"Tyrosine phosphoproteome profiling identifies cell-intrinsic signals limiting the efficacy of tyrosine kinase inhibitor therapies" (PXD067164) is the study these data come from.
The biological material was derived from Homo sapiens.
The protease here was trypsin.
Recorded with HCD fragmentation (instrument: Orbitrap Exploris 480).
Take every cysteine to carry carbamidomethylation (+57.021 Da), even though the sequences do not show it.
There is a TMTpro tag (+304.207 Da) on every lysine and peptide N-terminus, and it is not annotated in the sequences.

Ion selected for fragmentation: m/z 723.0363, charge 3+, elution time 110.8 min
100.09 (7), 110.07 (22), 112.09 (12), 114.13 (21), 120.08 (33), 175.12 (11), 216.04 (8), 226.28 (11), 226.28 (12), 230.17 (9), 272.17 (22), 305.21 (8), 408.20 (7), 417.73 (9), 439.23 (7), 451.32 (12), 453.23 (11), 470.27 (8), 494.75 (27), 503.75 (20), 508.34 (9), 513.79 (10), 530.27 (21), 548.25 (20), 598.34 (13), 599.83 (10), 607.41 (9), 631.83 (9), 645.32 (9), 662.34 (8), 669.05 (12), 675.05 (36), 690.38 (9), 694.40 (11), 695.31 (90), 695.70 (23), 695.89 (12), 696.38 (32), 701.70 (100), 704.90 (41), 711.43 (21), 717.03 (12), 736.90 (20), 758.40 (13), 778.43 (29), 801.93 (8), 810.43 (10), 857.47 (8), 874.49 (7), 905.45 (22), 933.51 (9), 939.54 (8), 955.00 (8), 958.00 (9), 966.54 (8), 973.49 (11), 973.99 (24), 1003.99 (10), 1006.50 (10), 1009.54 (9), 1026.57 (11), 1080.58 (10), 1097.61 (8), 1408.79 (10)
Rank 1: Y(+79.97)FPLTASEVLSM(+15.99)RPR - 99%
Mods: phosphorylation on Y1 and oxidation on M12
Molecular formula: C88[13C]7H153N22[15N]2O29PS
Mass error: +0.1 ppm
Explained intensity: 56%
Backbone bonds with an ion: 8 of 14
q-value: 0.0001
From protein: Ankyrin repeat and SAM domain-containing protein 1A (ANKS1A, Q92625)
Species: Homo sapiens
Residues whose order the peaks leave open: P3-L4, A6-E8, V9-L10, S11-R13
Marked peaks:
100.09 7 unassigned
110.07 22 unassigned
112.09 12 Imm-R-17
114.13 21 unassigned
120.08 33 Imm-F
175.12 11 y1
216.04 8 Imm-Y(ph)
226.28 11 unassigned
226.28 12 unassigned
230.17 9 unassigned
272.17 22 y2
305.21 8 cleaved tag
408.20 7 unassigned
417.73 9 unassigned
439.23 7 unassigned
451.32 12 unassigned
453.23 11 unassigned
470.27 8 unassigned
494.75 27 unassigned
503.75 20 unassigned
508.34 9 unassigned
513.79 10 unassigned
530.27 21 unassigned
548.25 20 b1
598.34 13 y5-64
599.83 10 y11-64^2+
607.41 9 unassigned
631.83 9 y11^2+
645.32 9 y5-17
662.34 8 y5
669.05 12 unassigned
675.05 36 unassigned
690.38 9 prec-98^3+
694.40 11 unassigned
695.31 90 b2
695.70 23 unassigned
695.89 12 unassigned
696.38 32 unassigned
701.70 100 prec-64^3+
704.90 41 y13-64^2+
711.43 21 y6-64
717.03 12 prec-18^3+
736.90 20 y13^2+
758.40 13 y6-17
778.43 29 y14-64^2+
801.93 8 unassigned
810.43 10 y14^2+
857.47 8 y7-17
874.49 7 y7
905.45 22 b4
933.51 9 unassigned
939.54 8 y8-64
955.00 8 unassigned
958.00 9 unassigned
966.54 8 unassigned
973.49 11 unassigned
973.99 24 unassigned
1003.99 10 unassigned
1006.50 10 b5
1009.54 9 unassigned
1026.57 11 y9-64
1080.58 10 unassigned
1097.61 8 y10-64
1408.79 10 y13-64